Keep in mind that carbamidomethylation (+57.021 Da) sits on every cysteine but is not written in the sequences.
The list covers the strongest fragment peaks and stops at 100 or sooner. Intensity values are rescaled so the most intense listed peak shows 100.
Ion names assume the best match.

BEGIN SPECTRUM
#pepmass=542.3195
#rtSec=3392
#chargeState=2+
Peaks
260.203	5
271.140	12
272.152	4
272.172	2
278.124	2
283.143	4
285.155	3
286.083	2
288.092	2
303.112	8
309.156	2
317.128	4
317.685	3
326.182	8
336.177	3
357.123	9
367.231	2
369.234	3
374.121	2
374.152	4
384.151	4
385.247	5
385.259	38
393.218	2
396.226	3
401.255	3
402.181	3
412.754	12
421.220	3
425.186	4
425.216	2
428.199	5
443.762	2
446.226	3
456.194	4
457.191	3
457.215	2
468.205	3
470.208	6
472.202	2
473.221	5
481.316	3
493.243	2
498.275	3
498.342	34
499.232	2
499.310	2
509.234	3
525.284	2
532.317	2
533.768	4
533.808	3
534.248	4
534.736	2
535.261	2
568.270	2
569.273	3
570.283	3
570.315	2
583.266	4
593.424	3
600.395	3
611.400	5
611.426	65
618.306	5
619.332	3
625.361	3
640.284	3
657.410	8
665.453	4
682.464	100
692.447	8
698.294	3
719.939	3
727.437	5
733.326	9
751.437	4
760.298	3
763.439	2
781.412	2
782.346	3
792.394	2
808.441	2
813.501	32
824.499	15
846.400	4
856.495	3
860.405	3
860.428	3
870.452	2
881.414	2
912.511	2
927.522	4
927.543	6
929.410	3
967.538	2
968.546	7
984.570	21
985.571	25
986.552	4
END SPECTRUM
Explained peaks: 271.140 is b3, 303.112 is GNM internal, 317.128 is NMA internal, 374.152 is GNMA internal, 385.259 is y3, 402.181 is b4, 456.194 is b5-17, 473.221 is b5, 481.316 is y4-17, 498.342 is y4, 533.808 is precursor-17(2+), 569.273 is b6-17, 611.426 is y5, 682.464 is y6, 813.501 is y7, 927.543 is y8, 967.538 is y9-17, 984.570 is y9, 985.571 is y9 M+1
Best hit: VGNMALLPIR (near certain, 99%)
Mods: none
Calculated monoisotopic mass: 1082.6270 Da
Share of listed intensity explained: 56%
Backbone bonds with an ion: 7 of 9
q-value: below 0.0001
Stretches of unproven order: P8-R10

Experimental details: Organism: Adineta vaga. Sample details: material: whole animal soluble protein extract. Proteins were proteolysed with trypsin. Recorded on timsTOF Pro.